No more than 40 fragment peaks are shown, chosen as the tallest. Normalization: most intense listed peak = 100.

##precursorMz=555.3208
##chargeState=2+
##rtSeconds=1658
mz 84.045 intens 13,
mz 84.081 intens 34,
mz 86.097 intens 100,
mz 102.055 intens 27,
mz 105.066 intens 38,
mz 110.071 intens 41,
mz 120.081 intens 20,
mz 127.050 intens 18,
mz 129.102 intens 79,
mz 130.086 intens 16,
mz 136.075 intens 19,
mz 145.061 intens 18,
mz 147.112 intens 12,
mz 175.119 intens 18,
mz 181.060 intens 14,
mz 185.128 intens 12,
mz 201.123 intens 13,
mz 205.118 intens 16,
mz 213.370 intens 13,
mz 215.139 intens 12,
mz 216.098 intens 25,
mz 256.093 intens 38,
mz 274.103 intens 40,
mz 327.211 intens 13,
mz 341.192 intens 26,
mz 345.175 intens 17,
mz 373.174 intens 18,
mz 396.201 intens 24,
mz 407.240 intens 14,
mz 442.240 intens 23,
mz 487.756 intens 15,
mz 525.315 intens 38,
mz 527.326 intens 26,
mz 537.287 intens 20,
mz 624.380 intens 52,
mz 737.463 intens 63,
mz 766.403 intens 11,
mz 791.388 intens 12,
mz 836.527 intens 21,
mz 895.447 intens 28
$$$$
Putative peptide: GSEVLVGHIAK
ID confidence: almost certain
Formula: C49H84N14O15
Theoretical neutral mass: 1108.6241 Da
Precursor error: +2.7 ppm
Share of listed intensity explained: 65%
Backbone bonds with an ion: 6 of 10
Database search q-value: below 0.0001
Precursor neutral mass: 1108.627 Da
Residues the ladder does not order: G1-S2, G7-A10
Annotated peaks: y1 +K 147.11, y5 525.32, y6 +V 624.38, y7 +L 737.46, y8 +V 836.53, b2 +GS 145.06, b3 +E 274.10, b4 +V 373.17, y1-H2O 129.10, y1-NH3 130.09, y2-NH3 201.12, b2-H2O 127.05, b3-H2O 256.09, a4 345.18, int IA 185.13, int LVGH 407.24, imm E-H2O 84.05, imm K-NH3 84.08, imm L/I 86.10, imm E 102.06, imm H 110.07

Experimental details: The sample was obtained from Maribacter sp. MAR_2009_72. Sample details: strain: MAR_2009_72 (DSM 29384); material: cells; medium: HaHa_100V with 0.3 g/L casamino acids; treatment: galactose; dose: 2 g/L; time: harvest at OD600 0.25. The proteins were cleaved with trypsin. How were the spectra acquired? On Q Exactive HF, using HCD.